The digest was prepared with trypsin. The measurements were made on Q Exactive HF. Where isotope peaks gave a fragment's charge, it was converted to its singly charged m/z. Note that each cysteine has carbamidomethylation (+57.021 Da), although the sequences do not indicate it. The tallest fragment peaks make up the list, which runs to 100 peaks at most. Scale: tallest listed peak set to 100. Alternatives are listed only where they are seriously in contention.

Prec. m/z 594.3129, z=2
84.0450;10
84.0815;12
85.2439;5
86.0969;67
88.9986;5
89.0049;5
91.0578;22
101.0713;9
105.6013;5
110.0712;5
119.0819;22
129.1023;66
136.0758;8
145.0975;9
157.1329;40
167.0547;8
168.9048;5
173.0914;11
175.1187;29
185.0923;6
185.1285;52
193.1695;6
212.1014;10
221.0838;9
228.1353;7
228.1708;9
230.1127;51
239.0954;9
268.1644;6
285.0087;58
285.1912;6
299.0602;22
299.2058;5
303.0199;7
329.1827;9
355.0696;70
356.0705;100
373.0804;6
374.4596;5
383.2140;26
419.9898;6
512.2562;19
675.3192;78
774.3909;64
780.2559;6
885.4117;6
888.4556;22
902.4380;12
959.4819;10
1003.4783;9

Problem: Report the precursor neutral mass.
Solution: 1186.611 Da [(m/z − 1.00728) × 2].

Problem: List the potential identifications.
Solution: IATQVYEHAR (confidence 0.99)

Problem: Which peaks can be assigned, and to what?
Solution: 175.1187 (y1), 383.2140 (y3), 512.2562 (y4), 675.3192 (y5), 774.3909 (y6), 902.4380 (y7), 185.1285 (b2), 885.4117 (y7-17), 268.1644 (b3-18), 157.1329 (a2), 329.1827 (TQV internal), 84.0450 (immonium E-18), 86.0969 (immonium L/I), 101.0713 (immonium Q), 110.0712 (immonium H), 136.0758 (immonium Y)

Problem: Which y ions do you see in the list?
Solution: y1, y3, y4, y5, y6 and y7.